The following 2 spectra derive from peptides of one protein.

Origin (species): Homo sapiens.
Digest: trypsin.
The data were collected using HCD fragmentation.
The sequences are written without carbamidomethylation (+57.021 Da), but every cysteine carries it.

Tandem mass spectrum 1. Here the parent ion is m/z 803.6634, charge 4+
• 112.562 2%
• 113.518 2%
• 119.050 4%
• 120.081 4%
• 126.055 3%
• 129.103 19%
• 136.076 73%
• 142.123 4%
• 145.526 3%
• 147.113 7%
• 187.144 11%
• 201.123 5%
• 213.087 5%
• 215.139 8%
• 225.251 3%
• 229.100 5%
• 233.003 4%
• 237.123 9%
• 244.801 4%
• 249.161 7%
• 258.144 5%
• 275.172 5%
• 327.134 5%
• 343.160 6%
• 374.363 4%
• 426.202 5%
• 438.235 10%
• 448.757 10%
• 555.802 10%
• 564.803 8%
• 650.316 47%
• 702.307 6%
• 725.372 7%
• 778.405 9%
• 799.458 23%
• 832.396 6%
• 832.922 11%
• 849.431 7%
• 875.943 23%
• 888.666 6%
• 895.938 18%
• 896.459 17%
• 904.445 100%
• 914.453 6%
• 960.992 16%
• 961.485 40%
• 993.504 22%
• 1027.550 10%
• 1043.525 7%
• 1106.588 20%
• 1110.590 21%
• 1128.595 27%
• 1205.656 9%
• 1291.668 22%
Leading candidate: ITEVKVEPMTYLGSSQNEVLNTKPDYQK, 99%
Peak labels: y1 (147.113) | y2 (275.172) | y3 (438.235) | y5 (650.316) | y6 (778.405) | y8 (993.504) | y9 (1106.588) | y10 (1205.656) | y15^2 (875.943) | y16^2 (904.445) | y17^2 (960.992) | b2 (215.139) | b7 (799.458) | b8^2 (448.757) | b9 (1027.550) | b10 (1128.595) | b10^2 (564.803) | b11 (1291.668) | y1-H2O (129.103) | y2-NH3 (258.144) | y16-NH3^2 (895.938) | b10-H2O (1110.590) | b10-H2O^2 (555.802) | a2 (187.144) | internal PD (213.087) | internal PM (229.100) | internal NEV (343.160) | imm(Y) (136.076)

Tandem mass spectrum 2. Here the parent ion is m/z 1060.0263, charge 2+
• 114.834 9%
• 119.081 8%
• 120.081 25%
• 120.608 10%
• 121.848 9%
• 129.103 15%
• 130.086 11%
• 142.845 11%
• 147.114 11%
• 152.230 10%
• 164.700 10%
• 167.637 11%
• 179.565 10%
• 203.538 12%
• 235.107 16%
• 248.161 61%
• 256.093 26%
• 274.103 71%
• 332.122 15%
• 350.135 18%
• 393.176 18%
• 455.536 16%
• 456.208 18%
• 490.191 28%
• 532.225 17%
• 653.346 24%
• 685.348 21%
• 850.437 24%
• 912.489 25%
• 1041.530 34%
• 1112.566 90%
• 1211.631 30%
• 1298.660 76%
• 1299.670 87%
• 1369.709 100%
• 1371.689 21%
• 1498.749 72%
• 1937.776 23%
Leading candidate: ASDFSLEASVAEMKEYITK, 90%
Peak labels: y1 (147.114) | y2 (248.161) | y5 (653.346) | y7 (912.489) | y8 (1041.530) | y9 (1112.566) | y10 (1211.631) | y11 (1298.660) | y12 (1369.709) | y12^2 (685.348) | y13 (1498.749) | b3 (274.103) | y1-H2O (129.103) | y1-NH3 (130.086) | b3-H2O (256.093) | b5-H2O (490.191) | internal FS (235.107) | internal SDF-H2O (332.122) | internal SDF (350.135) | imm(F) (120.081) | y11 M+1 (1299.670)

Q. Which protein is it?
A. Kinetochore-associated protein DSN1 homolog (DSN1, Q9H410).

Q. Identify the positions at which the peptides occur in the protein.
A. ASDFSLEASVAEMKEYITK (199-217), ITEVKVEPMTYLGSSQNEVLNTKPDYQK (249-276).

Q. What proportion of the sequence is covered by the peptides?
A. 13% of the protein: 47 of 356 residues.